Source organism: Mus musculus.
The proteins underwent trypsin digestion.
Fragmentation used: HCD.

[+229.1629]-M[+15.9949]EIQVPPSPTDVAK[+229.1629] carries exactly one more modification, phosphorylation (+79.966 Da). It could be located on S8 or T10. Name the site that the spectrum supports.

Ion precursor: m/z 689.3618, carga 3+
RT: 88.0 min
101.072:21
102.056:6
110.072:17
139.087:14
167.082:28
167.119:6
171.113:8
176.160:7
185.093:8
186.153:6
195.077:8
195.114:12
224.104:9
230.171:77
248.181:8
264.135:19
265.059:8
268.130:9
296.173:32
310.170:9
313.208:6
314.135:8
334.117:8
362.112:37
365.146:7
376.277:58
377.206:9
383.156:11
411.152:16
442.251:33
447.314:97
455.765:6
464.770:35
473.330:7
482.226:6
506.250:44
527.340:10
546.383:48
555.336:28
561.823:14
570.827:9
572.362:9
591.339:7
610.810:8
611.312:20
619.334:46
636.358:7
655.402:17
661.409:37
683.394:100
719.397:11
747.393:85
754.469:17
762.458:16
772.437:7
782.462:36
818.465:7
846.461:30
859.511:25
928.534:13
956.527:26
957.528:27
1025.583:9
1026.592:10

The modification is located at S8, i.e. [+229.1629]-M[+15.9949]EIQVPPS[+79.9663]PTDVAK[+229.1629]. The ions y5 at 762.458 and y6 at 859.511 fit S8 and not T10.

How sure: 99%
Ions assigned: 376.277: y1 | 447.314: y2 | 546.383: y3 | 661.409: y4 | 762.458: y5 | 859.511: y6 | 610.810: y9^2 | 377.206: b1 | 506.250: b2 | 619.334: b3 | 747.393: b4 | 846.461: b5 | 928.534: y7-H3PO4 | 464.770: y7-H3PO4^2 | 1025.583: y8-H3PO4 | 561.823: y9-H3PO4^2 | 442.251: b2-CH4SO | 555.336: b3-CH4SO | 683.394: b4-CH4SO | 782.462: b5-CH4SO | 591.339: a3 | 719.397: a4 | 818.465: a5 | 167.119: int. PP-CO | 171.113: int. VA | 195.114: int. PP | 265.059: int. PS[+79.9663] | 314.135: int. PTD | 362.112: int. PPS[+79.9663] | 101.072: Imm-Q | 102.056: Imm-E | 230.171: intact tag | 1026.592: y8-H3PO4+i